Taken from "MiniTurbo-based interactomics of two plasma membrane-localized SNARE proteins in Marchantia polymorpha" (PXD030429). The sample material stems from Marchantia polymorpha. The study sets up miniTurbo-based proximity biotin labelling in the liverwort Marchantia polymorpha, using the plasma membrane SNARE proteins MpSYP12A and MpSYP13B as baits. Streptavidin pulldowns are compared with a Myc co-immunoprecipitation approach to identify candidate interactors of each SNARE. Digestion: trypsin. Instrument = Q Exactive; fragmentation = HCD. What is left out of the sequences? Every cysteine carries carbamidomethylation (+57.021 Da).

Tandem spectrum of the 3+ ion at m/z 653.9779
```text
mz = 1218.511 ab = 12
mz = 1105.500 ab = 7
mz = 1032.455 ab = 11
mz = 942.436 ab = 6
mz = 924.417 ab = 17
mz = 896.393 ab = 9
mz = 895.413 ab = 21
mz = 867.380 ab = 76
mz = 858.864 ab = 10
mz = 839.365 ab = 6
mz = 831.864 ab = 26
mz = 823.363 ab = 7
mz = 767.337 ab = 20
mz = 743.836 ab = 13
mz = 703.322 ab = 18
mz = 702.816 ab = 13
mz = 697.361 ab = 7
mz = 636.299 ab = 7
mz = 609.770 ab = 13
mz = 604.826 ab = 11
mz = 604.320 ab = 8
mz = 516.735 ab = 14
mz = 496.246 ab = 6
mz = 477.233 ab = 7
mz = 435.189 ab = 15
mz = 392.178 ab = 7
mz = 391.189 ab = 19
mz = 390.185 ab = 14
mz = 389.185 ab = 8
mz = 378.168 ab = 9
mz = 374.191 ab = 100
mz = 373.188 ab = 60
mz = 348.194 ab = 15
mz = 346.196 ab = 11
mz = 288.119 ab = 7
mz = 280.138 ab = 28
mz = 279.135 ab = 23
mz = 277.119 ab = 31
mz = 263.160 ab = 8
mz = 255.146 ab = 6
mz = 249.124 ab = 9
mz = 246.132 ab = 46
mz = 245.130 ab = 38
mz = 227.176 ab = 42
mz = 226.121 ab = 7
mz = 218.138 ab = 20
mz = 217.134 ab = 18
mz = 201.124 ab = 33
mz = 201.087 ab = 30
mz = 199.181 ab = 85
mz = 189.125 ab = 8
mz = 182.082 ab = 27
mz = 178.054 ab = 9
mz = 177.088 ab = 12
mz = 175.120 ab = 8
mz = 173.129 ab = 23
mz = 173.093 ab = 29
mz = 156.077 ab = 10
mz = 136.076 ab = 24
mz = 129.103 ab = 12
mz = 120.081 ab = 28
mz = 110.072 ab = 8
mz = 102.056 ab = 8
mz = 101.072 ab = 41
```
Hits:
* LLAEESVGEHGSSNNNFR (prob. 0.90)
Modified residues: none | Calculated monoisotopic mass: 1958.9082 Da | Explained intensity: 32% | Backbone bonds with an ion: 8 of 17 | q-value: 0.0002 | Species: Marchantia polymorpha | Stretches of unproven order: S6-V7, G8-E9, G11-F17
Marked peaks: 102.06 is Imm-E; 110.07 is Imm-H; 120.08 is Imm-F; 175.12 is y1; 199.18 is a2; 227.18 is b2; 516.74 is y9^2; 609.77 is y11^2; 702.82 is y13^2; 703.32 is y13^2 iso1; 767.34 is y14^2; 831.86 is y15^2; 858.86 is y16-17^2; 867.38 is y16^2; 895.41 is y8; 1032.46 is y9; 1218.51 is y11